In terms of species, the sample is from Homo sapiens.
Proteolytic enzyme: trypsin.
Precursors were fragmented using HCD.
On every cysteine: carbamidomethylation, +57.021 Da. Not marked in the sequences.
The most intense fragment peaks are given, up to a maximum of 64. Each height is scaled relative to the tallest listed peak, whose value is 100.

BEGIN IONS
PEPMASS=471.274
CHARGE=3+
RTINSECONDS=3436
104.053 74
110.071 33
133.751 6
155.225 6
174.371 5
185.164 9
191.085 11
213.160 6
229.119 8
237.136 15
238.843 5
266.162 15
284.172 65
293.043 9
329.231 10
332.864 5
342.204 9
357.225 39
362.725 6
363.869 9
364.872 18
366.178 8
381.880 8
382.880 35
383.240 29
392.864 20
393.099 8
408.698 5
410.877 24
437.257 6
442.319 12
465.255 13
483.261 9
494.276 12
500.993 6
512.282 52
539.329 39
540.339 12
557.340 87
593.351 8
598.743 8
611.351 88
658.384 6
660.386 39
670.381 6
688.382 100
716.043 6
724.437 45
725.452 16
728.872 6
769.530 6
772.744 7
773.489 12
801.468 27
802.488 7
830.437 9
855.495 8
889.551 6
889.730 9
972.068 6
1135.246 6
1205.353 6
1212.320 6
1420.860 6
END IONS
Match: RSLLSMLVEVHK
Estimated probability: 99%
Also possible: -
Modified residues: none; Formula: C62H110N18O17S; Calculated monoisotopic mass: 1410.8017 Da; Precursor neutral mass: 1410.800 Da
Fragment annotation:
104.053  imm(M)
110.071  imm(H)
185.164  int LV-CO
213.160  int LV
229.119  int VE
237.136  int VH
266.162  y2-H2O
284.172  y2
329.231  a3
342.204  int LVE
357.225  b3
362.725  y6++
366.178  int EVH
383.240  y3
494.276  y4-H2O
512.282  y4
539.329  b5-H2O
557.340  b5
611.351  y5
660.386  a6
688.382  b6
724.437  y6
801.468  b7